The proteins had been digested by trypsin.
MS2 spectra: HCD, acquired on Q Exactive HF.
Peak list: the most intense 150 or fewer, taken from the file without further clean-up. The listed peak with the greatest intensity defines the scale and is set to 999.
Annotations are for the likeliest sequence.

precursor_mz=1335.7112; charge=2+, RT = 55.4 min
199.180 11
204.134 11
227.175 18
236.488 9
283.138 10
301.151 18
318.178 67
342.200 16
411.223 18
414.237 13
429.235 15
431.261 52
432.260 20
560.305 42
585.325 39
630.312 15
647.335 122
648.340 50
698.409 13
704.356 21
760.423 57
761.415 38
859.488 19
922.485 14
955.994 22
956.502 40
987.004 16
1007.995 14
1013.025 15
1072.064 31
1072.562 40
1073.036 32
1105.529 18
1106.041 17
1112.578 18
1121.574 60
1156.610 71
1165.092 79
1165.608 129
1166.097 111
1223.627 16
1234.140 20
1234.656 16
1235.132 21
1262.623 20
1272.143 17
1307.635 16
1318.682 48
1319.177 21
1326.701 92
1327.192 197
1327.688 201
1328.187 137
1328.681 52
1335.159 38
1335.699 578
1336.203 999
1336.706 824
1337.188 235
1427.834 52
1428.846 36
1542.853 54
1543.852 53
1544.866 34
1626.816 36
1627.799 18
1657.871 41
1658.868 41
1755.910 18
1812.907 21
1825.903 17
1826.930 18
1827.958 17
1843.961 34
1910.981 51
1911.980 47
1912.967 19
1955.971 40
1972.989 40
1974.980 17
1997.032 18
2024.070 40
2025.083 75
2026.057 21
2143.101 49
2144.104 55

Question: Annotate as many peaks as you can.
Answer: a(2)+ (199.180) | y(2)+ (204.134) | b(2)+ (227.175) | y(3)-NH3+ (301.151) | y(3)+ (318.178) | b(3)+ (342.200) | b(4)-H2O+ (411.223) | y(4)-NH3+ (414.237) | b(4)+ (429.235) | y(4)+ (431.261) | y(4)+ isotope (432.260) | y(5)+ (560.305) | b(6)+ (585.325) | y(6)-NH3+ (630.312) | y(6)+ (647.335) | y(6)+ isotope (648.340) | b(7)+ (698.409) | y(7)+ (760.423) | y(8)+ (859.488) | y(16)++ (922.485) | b(17)++ (955.994) | b(17)++ isotope (956.502) | y(17)++ (987.004) | y(19)++ (1072.064) | y(19)++ isotope (1072.562) | y(20)-H2O++ (1112.578) | y(21)++ (1165.092) | b(22)++ (1234.140) | precursor-H2O++ (1326.701) | precursor-NH3++ (1327.192) | precursor-NH3++ isotope (1327.688) | precursor-NH3++ 2nd isotope (1328.187) | precursor-NH3++ 3rd isotope (1328.681) | precursor++ (1335.699) | precursor++ isotope (1336.203) | precursor++ 2nd isotope (1336.706) | y(12)+ (1427.834) | y(12)+ isotope (1428.846) | y(13)+ (1542.853) | y(13)+ isotope (1543.852) | y(13)+ 2nd isotope (1544.866) | b(15)+ (1626.816) | y(14)+ (1657.871) | y(14)+ isotope (1658.868) | y(16)-NH3+ (1826.930) | y(16)+ (1843.961) | b(17)+ (1910.981) | b(17)+ isotope (1911.980) | y(17)-NH3+ (1955.971) | y(17)+ (1972.989) | b(18)+ (2024.070) | b(18)+ isotope (2025.083) | y(19)+ (2143.101) | y(19)+ isotope (2144.104)

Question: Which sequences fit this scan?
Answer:
1. ILDSVGIEADDDRLNK[+57.0215]VISELNGK - strong, 90%

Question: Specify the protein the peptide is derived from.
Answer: Large ribosomal subunit protein P2 (RPLP2, P05387), residues 26 to 49.

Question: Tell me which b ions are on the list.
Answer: b2, b3, b4, b6, b7, b15, b17, b18 and b22.

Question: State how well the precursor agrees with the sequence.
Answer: The theoretical value, m/z 1335.7009, yields a relative error of +7.7 ppm.

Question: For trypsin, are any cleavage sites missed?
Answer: 1 missed, following R13.